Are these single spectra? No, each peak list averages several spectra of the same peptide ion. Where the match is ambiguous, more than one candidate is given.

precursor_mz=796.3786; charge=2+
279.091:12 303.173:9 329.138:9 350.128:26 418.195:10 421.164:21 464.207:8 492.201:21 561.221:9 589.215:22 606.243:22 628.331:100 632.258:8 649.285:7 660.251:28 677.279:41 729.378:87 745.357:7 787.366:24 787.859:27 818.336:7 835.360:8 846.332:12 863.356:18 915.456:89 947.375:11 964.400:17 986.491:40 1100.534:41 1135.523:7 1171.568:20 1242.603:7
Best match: YDAAANAWTPIDAGR (near certain)
Elemental formula: C70H102N20O23; Calculated mass: 1590.7427 Da; Backbone bonds with an ion: 10 of 14
Peaks accounted for:
628.331 y6
915.456 y8
729.378 y7
1100.534 y10
677.279 b7
986.491 y9
660.251 b7-17
787.859 prec-17^2+
350.128 b3
787.366 prec-18^2+
589.215 b6-17
606.243 b6
421.164 b4
492.201 b5
1171.568 y11
863.356 b8
964.400 b9
846.332 b8-17
279.091 b2
947.375 b9-17
418.195 y4
329.138 DAAA internal
303.173 y3
464.207 a5
835.360 a8
649.285 a7
1242.603 y12

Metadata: The sample analysed here came from Zea mays. Note that fragmentation was by CID.